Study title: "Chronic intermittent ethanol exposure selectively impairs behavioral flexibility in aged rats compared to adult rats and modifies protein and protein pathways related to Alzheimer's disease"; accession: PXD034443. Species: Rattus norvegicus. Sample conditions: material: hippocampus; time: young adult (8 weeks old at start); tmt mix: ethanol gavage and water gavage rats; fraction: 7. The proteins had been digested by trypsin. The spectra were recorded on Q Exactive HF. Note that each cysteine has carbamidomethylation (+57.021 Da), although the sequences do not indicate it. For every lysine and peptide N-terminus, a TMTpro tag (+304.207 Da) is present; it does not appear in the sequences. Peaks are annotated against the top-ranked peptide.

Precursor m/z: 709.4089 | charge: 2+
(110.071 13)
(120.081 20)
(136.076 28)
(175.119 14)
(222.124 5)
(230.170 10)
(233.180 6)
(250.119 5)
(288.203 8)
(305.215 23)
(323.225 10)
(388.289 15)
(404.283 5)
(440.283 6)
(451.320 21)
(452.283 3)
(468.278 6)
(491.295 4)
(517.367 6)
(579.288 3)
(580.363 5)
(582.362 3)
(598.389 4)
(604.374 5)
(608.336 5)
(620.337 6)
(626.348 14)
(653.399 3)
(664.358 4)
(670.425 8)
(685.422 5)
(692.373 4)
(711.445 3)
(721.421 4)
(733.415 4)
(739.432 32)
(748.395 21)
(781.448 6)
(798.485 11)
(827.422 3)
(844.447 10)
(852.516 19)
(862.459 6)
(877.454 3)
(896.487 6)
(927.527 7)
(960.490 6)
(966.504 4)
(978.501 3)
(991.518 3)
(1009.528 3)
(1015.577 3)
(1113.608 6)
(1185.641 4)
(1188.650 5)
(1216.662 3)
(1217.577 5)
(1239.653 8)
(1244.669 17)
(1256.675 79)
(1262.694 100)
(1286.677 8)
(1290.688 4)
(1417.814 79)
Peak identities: 175.119 (y1) | 288.203 (y2) | 305.215 (whole tag) | 491.295 (b1) | 620.337 (b2) | 653.399 (y6-NH3) | 670.425 (y6) | 748.395 (b3) | 798.485 (y7) | 927.527 (y8) | 1417.814 (precursor)
What it could be:
1. WEQPLTALR [fairly high]
PTMs: only the fixed ones
Mass error: -1.2 ppm
Backbone bonds with an ion: 5 of 8
Protein's organism: Rattus norvegicus
Precursor neutral mass: 1416.803 Da
Residues the ladder does not order: P4-A7